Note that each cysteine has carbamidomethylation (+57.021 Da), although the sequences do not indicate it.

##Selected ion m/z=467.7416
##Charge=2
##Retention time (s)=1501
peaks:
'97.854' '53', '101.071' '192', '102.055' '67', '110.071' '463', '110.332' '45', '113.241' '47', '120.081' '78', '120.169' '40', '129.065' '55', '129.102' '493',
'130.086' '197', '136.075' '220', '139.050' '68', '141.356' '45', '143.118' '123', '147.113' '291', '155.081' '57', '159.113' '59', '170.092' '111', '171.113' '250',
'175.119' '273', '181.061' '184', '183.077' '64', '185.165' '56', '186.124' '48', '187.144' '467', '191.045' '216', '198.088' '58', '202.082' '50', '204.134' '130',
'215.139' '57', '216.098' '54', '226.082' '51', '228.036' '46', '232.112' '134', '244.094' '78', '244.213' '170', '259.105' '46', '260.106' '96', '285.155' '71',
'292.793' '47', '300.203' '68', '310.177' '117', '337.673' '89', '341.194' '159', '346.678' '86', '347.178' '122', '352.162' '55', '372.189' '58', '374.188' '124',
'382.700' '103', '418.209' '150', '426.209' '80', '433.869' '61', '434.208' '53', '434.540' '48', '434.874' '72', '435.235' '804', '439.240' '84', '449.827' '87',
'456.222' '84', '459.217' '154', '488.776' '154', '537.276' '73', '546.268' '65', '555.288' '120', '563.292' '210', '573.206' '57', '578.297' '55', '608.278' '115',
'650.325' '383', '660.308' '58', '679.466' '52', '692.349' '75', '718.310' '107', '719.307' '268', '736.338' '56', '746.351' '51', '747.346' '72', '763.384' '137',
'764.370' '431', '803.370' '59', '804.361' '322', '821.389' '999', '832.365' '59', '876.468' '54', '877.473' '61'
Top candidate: LGNSQPYR - 99%
Theoretical neutral mass: 933.4668 Da
Backbone bonds with an ion: 6 of 7
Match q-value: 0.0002
Observed mass: 933.469 Da
Fragment matches: 101.07 is immonium Q, 136.08 is immonium Y, 143.12 is a2, 171.11 is b2, 175.12 is y1, 259.11 is int(GNS), 285.16 is b3, 372.19 is b4, 418.21 is y3-NH3, 435.24 is y3, 546.27 is y4-NH3, 563.29 is y4, 650.33 is y5, 746.35 is y6-H2O, 747.35 is y6-NH3, 764.37 is y6, 804.36 is y7-NH3, 821.39 is y7
Likely co-fragmented peptide: NM(ox)CVIAHVDHGK, 3+, precursor 466.22. Ions: 147.11 is y1, 204.13 is y2, 341.19 is y3, 456.22 is y4, 555.29 is y5, 692.35 is y6, 763.38 is y7, 876.47 is y8

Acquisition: Species of origin: Entamoeba histolytica HM-1:IMSS. Recorded for this sample: strain: HM-1:IMSS; material: trophozoites; genotype: HA-EhRacM overexpression; treatment: DSP crosslinking; medium: BIS medium; extract: anti-HA co-immunoprecipitation eluate. Protease: trypsin. Measured on Orbitrap Fusion Lumos.